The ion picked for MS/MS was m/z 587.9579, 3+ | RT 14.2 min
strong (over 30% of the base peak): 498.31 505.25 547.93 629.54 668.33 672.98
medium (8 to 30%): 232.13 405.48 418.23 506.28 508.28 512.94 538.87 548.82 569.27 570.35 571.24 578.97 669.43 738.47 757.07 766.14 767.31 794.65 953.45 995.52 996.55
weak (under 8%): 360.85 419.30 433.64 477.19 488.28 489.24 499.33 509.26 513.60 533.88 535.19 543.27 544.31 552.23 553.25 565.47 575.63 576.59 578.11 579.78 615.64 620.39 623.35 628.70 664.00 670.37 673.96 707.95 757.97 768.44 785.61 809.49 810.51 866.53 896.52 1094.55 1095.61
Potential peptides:
1. HTVAVTEAGEVYSWGR 99%
Formula: C78H116N22O25; Bonds covered: 10 of 15; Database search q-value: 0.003; From protein: UV-B photoreceptor (CHLRE_05g230600v5, A0A141CN32)
Matched peaks:
232.13  y(2)
405.48  b(8)++
418.23  y(3)
419.30  y(3) iso1
433.64  b(9)++
477.19  y(8)++
488.28  y(4)-NH3
498.31  b(10)++
505.25  y(4)
506.28  y(4) iso1
508.28  b(5)
509.26  b(5) iso1
512.94  y(9)++
538.87  b(11)-H2O++
547.93  b(11)++
629.54  b(12)++
668.33  y(5)
669.43  y(5) iso1
672.98  b(13)++
738.47  b(7)
757.07  b(14)-H2O++
766.14  b(14)++
767.31  y(6)
768.44  y(6) iso1
794.65  b(15)++
809.49  b(8)
866.53  b(9)
896.52  y(7)
953.45  y(8)
995.52  b(10)
996.55  b(10) iso1
1094.55  b(11)
1095.61  b(11) iso1

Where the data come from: Species sampled: Chlamydomonas reinhardtii. Co-immunoprecipitation of UVR8-Venus-3xFLAG from Chlamydomonas reinhardtii after UV treatment to identify interacting proteins such as SPA1 and COP1. The study addresses how light perception connects to the CONSTANS/NF-Y photoprotection pathway. The peptides come from proteins digested with trypsin. Spectra were acquired by CID fragmentation; the instrument was LTQ Orbitrap. The fragment scans are low resolution (about ±0.5 m/z).